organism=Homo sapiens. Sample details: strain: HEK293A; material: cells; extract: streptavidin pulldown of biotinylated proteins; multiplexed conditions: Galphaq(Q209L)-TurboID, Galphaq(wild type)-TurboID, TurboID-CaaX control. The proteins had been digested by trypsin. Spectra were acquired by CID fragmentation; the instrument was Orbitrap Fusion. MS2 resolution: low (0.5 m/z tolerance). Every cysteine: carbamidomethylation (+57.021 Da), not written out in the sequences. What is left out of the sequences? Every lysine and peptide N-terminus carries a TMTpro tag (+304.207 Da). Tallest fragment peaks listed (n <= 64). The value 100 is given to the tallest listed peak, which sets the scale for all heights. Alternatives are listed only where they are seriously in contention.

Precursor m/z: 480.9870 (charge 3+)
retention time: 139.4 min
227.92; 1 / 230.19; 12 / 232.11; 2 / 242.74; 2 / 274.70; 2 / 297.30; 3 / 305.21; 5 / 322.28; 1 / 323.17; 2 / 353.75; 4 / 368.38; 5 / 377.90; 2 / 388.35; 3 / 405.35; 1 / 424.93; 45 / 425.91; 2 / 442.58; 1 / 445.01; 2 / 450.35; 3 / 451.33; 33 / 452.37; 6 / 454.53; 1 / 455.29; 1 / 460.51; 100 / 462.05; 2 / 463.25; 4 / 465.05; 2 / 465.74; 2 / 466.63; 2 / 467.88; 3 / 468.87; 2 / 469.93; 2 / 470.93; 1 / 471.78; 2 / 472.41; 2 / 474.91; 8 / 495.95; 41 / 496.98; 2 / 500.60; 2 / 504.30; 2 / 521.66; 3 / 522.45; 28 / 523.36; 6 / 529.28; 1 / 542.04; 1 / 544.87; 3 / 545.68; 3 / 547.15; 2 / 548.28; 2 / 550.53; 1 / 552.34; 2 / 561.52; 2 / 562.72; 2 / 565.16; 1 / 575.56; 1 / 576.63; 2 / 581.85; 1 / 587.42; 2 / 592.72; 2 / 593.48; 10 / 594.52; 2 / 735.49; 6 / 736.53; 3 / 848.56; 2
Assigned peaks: b(6)^2 (460.51), b(5)^2 (424.93), b(7)^2 (495.95), y(1) (451.33), y(2) (522.45), y(3) (593.48), b(4) (735.49), y(1) isotope (452.37), b(4)^2 (368.38), y(4)^2 (353.75), b(4) isotope (736.53), y(3) isotope (594.52)
Proposed peptide: VFLALAAK (confidence 95%)
Chemical formula: C57[13C]14H119N11[15N]4O15
Calculated monoisotopic mass: 1439.9361 Da
Explained intensity: 69%
Bond coverage: 4 of 7
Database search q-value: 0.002
Source protein: DNA-dependent protein kinase catalytic subunit (PRKDC, P78527)
Neutral mass: 1439.939 Da